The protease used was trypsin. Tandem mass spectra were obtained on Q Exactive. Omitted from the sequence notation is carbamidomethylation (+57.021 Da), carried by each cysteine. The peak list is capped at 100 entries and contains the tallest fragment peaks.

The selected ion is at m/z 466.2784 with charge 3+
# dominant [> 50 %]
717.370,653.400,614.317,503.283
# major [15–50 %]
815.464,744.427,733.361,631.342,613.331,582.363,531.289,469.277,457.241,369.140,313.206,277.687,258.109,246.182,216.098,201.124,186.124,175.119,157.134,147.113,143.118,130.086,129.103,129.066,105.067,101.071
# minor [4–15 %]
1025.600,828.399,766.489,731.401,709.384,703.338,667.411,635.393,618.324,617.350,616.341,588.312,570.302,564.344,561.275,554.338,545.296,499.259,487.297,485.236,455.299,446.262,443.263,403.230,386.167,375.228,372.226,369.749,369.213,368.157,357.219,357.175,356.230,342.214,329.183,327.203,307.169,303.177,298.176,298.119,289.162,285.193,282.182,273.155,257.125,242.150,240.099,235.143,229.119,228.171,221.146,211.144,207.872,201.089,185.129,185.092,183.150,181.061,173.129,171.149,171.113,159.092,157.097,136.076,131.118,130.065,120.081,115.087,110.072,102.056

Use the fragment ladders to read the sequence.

The precursor ion (m/z 466.2784, charge 3+) has a neutral mass of 1395.813 Da.

y series read C-terminus first; origin at water plus a proton (19.018):
y1 147.113: +128.095 = K
y2 246.182: +99.069 = V
y3 375.228: +129.046 = E
y4 446.262: +71.034 = A
y5 503.283: +57.021 = G
y6 631.342: +128.059 = Q
y7 744.427: +113.085 = L/I
y8 815.464: +71.037 = A
y10 1025.600: +210.136 = a gap that fits L/I + P (order open)
How far from the last y ion to MH+? 371.22 = a gap of unknown composition

Starting from a proton (1.007), the b series reads from the N-terminus:
b ion 157.097: +156.090 = a gap that fits R, or G + V (order open)
b ion 285.193: +128.096 = K
b ion 372.226: +87.033 = S
b ion 469.277: +97.051 = P
b ion 582.363: +113.086 = L/I
b ion 653.400: +71.037 = A
b ion 766.489: +113.089 = L/I

What the steps support is [gap 156.090]KSPLALQGAEVK; they leave the rest open. Any L could be I.

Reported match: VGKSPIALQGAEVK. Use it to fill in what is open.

156.090: VG, 156.090 by calculation
The peptide's calculated mass is 1395.809 Da.

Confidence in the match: 0.99
Ion assignments: 503.283 -> y5; 653.400 -> b7; 614.317 -> y6-NH3; 129.103 -> a2; 631.342 -> y6; 246.182 -> y2; 147.113 -> y1; 258.109 -> internal GAE; 201.124 -> internal EV-CO; 101.071 -> immonium Q; 744.427 -> y7; 815.464 -> y8; 157.134 -> internal IA-CO; 613.331 -> y6-H2O; 582.363 -> b6; 129.066 -> internal GA; 130.086 -> y1-NH3; 186.124 -> internal GK; 469.277 -> b5; 635.393 -> b7-H2O; 369.213 -> internal SPIA; 102.056 -> immonium E; 617.350 -> b13-NH3++; 386.167 -> internal QGAE; 372.226 -> b4; 183.150 -> internal PI-CO; 185.129 -> internal IA; 307.169 -> y6-H2O++; 282.182 -> internal PIA; 242.150 -> internal LQ; 201.089 -> internal AE; 446.262 -> y4; 766.489 -> b8; 157.097 -> b2; 235.143 -> b5++; 285.193 -> b3; 375.228 -> y3; 228.171 -> y2-H2O; 298.176 -> internal SPI; 273.155 -> internal GKS; 229.119 -> internal EV; 357.175 -> internal GAEV; 257.125 -> internal QGA; 1025.600 -> y10; 211.144 -> internal PI; 327.203 -> b7++; 185.092 -> internal SP; 240.099 -> internal GAE-H2O